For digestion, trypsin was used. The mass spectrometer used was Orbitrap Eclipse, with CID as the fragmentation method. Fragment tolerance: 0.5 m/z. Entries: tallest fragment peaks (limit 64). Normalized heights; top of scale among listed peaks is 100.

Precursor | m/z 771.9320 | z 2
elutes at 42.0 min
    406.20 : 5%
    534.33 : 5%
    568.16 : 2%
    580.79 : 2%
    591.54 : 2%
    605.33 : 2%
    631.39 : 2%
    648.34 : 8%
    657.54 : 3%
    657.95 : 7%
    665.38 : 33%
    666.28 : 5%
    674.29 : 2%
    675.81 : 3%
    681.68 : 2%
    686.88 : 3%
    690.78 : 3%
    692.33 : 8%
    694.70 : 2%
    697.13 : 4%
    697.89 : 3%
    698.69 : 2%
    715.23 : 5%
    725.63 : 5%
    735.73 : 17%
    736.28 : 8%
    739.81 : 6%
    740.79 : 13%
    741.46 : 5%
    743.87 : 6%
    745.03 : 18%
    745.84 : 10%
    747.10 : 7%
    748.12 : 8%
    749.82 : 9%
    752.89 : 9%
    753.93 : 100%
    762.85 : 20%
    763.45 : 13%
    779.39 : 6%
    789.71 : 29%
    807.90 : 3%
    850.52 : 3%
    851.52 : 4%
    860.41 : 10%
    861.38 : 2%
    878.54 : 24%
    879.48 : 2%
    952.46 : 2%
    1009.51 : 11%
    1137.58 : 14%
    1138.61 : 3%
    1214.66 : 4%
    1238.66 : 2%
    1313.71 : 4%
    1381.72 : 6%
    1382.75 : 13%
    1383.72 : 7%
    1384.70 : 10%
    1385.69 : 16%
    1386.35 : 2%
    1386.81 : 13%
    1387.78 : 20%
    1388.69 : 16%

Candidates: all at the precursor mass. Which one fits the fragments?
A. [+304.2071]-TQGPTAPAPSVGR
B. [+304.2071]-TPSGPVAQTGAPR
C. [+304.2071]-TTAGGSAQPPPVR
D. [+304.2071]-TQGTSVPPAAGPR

D fits best. Counting the matched b and y ions gives 9 for A, 2 for B, 6 for C and 13 for D.

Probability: 99%
Explained peaks:
- 665.38: y7
- 878.54: b6
- 762.85: p-H2O++
- 1137.58: y12
- 1009.51: y11
- 860.41: b6-H2O
- 648.34: y7-NH3
- 692.33: b4
- 779.39: b5
- 406.20: b1
- 534.33: b2
- 666.28: y7 isotope
- 851.52: y9
- 1214.66: b10
- 850.52: a6
- 1138.61: y12 isotope
- 879.48: b6 isotope
- 952.46: y10
- 674.29: b4-H2O